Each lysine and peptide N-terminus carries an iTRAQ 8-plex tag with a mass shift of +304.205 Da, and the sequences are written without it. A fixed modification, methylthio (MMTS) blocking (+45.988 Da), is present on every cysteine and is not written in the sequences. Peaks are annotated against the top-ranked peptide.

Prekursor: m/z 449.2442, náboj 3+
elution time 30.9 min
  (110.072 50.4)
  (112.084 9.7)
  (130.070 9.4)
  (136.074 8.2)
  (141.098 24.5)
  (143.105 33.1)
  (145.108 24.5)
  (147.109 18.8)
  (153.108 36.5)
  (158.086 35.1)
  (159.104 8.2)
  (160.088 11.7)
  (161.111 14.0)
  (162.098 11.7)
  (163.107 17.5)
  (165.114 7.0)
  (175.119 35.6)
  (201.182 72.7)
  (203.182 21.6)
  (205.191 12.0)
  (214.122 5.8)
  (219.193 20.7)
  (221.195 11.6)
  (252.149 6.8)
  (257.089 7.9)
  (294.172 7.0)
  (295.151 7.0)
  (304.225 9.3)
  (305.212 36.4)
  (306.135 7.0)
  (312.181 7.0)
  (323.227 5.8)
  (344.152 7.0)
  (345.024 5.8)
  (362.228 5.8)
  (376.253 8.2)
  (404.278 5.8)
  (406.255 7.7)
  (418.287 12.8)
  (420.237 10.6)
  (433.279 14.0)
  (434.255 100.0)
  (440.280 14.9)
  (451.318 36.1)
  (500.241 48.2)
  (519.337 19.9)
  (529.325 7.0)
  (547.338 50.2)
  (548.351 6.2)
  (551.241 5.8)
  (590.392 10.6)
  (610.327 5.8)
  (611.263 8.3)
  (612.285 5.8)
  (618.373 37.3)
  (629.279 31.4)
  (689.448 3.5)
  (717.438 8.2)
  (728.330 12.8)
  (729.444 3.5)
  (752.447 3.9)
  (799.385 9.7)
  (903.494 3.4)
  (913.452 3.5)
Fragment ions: y1 at 175.12 | y2 at 312.18 | y4 at 500.24 | y5 at 629.28 | y7 at 799.39 | b1 at 434.26 | b2 at 547.34 | b3 at 618.37 | b4 at 717.44 | b6 at 903.49 | y2-NH3 at 295.15 | y5-H2O at 611.26 | y5-H2O(2+) at 306.14 | b2-H2O at 529.33 | a1 at 406.26 | a2 at 519.34 | a3 at 590.39 | a4 at 689.45 | immonium H at 110.07 | tag ion at 305.21
Match: ELAVEGMHR
Probability: 0.99
Modified residues: only the fixed ones
Share of listed intensity explained: 44%
Backbone bonds with an ion: 8 of 8
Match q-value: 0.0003
Neutral mass: 1344.711 Da
Order not fixed by the main ion series: none

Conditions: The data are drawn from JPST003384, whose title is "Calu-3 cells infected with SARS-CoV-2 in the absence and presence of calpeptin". Sample origin: Homo sapiens. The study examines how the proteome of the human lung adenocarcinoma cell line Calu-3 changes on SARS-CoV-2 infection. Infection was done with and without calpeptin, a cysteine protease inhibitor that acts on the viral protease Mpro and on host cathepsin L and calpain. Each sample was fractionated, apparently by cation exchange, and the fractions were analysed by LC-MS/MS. Sample details: strain: Calu-3; material: cells. Digestion of the proteins employed trypsin. For these measurements the instrument was TripleTOF 5600.